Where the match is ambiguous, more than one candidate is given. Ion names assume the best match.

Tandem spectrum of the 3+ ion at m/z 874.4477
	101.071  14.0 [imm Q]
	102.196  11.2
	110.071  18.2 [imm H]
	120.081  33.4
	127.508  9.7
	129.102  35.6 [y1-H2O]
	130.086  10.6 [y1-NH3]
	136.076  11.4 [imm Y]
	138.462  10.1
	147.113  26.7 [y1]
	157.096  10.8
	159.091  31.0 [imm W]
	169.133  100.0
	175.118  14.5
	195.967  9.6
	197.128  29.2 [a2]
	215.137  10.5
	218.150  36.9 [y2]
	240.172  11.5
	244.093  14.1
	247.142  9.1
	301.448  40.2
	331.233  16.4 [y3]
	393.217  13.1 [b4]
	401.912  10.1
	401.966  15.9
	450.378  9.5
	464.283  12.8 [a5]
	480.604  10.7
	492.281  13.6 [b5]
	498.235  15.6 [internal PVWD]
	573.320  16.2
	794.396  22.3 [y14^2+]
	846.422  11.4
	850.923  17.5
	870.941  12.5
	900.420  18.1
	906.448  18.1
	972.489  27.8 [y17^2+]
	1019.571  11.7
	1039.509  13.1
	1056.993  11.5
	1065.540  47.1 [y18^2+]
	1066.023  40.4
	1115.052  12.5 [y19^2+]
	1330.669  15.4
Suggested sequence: (-17.03)-QLAPVWDQLGEAYKDHEDIVIAK - 0.90
Mods: cyclisation to pyroglutamate on the N-terminus
Formula: C120H181N29O37
Calculated mass: 2620.3173 Da
Intensity explained: 43%
Bonds covered: 7 of 22
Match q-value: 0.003
Precursor neutral mass: 2620.321 Da

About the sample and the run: The sample material stems from Sus scrofa domesticus. Protease used: trypsin. Fragmentation: HCD; instrument: Q Exactive HF.